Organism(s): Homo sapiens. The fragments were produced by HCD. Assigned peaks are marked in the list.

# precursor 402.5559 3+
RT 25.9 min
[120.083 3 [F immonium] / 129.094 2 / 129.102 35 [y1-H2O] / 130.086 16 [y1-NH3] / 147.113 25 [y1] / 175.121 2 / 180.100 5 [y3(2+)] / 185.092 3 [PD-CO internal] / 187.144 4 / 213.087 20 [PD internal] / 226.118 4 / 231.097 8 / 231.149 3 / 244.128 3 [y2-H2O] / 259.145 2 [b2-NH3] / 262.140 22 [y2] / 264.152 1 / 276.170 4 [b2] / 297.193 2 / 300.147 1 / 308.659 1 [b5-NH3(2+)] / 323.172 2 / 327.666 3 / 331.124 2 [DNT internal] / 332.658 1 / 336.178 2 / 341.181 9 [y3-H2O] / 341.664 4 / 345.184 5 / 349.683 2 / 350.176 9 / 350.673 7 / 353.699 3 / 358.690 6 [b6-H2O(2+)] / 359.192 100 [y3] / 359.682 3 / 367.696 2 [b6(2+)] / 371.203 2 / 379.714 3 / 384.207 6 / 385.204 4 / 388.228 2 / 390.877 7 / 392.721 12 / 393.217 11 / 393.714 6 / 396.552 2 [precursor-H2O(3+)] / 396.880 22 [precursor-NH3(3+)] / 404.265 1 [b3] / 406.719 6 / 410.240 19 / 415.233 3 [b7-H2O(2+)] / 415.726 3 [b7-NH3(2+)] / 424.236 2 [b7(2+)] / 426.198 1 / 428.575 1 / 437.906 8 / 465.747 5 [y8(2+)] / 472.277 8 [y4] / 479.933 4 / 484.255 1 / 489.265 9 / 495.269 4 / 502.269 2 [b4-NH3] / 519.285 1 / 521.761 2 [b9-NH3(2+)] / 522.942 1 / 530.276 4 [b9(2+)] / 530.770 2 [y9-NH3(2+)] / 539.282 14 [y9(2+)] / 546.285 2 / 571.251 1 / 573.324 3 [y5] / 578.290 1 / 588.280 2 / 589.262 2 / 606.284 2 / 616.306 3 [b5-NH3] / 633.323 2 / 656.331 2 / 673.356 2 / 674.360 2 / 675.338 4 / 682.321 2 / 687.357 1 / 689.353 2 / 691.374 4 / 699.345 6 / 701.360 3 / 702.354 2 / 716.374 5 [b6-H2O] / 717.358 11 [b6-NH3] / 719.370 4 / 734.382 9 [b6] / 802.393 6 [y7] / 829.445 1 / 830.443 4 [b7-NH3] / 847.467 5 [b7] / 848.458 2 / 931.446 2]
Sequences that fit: {"KFKDNTIPDK": "99%"}
Formula: C54H88N14O17; Explained intensity: 62%; Bond coverage: 8 of 9; Taxon: Homo sapiens